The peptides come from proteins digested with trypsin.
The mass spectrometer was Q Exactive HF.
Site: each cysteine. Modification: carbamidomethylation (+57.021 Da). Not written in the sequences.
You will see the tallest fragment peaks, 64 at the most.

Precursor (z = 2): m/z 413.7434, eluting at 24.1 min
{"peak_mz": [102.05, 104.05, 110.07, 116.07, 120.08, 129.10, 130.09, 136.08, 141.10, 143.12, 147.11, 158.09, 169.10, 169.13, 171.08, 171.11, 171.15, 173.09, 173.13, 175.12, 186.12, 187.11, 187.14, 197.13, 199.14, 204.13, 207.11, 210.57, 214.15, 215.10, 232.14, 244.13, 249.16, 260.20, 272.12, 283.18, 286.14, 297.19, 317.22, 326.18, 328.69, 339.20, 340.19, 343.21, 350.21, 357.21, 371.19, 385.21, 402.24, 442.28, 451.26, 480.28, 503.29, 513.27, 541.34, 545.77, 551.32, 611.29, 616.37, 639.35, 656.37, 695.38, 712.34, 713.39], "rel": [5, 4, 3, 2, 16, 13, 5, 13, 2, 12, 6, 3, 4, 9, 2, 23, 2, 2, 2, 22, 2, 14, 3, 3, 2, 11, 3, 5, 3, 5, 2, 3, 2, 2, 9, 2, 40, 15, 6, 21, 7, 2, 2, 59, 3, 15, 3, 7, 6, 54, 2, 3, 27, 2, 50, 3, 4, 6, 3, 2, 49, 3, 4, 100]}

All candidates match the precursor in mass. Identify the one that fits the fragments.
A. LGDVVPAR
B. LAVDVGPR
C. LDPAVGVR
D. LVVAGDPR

Chosen: A (LGDVVPAR).

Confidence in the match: 99%
Peak assignments:
141.10 → internal PA-CO
143.12 → a2
158.09 → y1-NH3
169.10 → internal PA
169.13 → internal VP-CO
171.11 → b2
171.15 → internal VV-CO
175.12 → y1
187.11 → internal DV-CO
197.13 → internal VP
199.14 → internal VV
215.10 → internal DV
272.12 → internal GDV
286.14 → b3
326.18 → y3-NH3
328.69 → y6²⁺
343.21 → y3
357.21 → a4
371.19 → internal GDVV
385.21 → b4
442.28 → y4
541.34 → y5
639.35 → y6-NH3
656.37 → y6
695.38 → y7-H2O
713.39 → y7